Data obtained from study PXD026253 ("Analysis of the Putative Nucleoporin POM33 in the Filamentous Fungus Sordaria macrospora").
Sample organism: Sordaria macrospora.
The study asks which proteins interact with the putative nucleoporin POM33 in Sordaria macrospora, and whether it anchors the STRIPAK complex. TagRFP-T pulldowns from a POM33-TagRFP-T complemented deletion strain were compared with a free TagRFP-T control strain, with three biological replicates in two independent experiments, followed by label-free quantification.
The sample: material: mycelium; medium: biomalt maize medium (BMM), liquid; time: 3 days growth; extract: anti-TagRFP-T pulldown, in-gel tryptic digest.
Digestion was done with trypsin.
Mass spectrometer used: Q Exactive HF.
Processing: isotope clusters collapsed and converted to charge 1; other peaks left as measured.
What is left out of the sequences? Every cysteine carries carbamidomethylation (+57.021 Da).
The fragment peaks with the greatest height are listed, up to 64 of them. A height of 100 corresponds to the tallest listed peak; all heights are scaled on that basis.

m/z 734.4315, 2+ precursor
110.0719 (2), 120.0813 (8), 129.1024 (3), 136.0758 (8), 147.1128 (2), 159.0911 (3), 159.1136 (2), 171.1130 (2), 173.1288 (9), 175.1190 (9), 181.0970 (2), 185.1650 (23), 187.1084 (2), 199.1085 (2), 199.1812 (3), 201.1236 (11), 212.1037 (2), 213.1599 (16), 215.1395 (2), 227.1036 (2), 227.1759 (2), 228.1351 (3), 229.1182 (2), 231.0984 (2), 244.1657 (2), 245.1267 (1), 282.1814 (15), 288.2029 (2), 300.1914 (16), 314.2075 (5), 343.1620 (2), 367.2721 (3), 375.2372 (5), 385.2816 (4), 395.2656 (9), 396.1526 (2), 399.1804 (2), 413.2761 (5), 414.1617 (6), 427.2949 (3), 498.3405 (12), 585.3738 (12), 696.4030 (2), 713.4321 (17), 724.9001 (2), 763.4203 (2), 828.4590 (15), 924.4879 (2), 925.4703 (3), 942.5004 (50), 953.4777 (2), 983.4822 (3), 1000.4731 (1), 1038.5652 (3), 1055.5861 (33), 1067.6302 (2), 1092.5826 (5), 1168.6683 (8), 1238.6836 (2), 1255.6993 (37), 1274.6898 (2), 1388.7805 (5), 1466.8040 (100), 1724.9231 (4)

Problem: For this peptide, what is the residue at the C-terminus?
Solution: Arginine, written R.

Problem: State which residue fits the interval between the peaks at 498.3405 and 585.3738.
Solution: The spacing of 87.0333 matches serine (S), whose residue mass is 87.0320.

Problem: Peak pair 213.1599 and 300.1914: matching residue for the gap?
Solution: The distance between the peaks is 87.0315, which fits the residue mass of serine (S), 87.0320.

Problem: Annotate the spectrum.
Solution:
175.1190	y1 +R
288.2029	y2 +L
498.3405	y4 +PL
585.3738	y5 +S
713.4321	y6 +Q
828.4590	y7 +D
942.5004	y8 +N
1055.5861	y9 +L
1168.6683	y10 +L
1255.6993	y11 +S
213.1599	b2 +LV
300.1914	b3 +S
413.2761	b4 +L
696.4030	y6-NH3
924.4879	y8-H2O
925.4703	y8-NH3
1038.5652	y9-NH3
1238.6836	y11-NH3
282.1814	b3-H2O
395.2656	b4-H2O
185.1650	a2
385.2816	a4
159.1136	internal VS-CO
173.1288	internal SL-CO
187.1084	internal VS
199.1812	internal LL-CO
201.1236	internal SL
227.1759	internal LL
228.1351	internal LN
314.2075	internal SLL
343.1620	internal LND

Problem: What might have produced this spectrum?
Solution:
#1 LVSLLNDQSPLLR: high, 99%